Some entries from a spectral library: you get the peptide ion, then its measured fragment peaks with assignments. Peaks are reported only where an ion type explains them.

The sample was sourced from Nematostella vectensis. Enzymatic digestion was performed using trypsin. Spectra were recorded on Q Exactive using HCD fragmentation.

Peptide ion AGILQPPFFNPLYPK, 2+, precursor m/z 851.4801
- 120.081: 582 (imm F)
- 129.103: 426 (y1-H2O+)
- 130.087: 96 (y1-NH3+)
- 136.076: 202 (imm Y)
- 147.113: 171 (y1+)
- 214.156: 111 (a3+)
- 242.151: 999 (b3+)
- 244.166: 231 (y2+)
- 325.189: 144 (internal NPL)
- 327.240: 150 (a4+)
- 355.236: 327 (b4+)
- 455.301: 77 (a5+)
- 483.295: 104 (b5+)
- 603.295: 106 (internal PPFFN)
- 610.332: 234 (y10++)
- 617.371: 119 (y5+)
- 954.509: 214 (b9-NH3+)
- 1122.600: 130 (y9+)
- 1219.657: 995 (y10+)
Match confidence: 0.99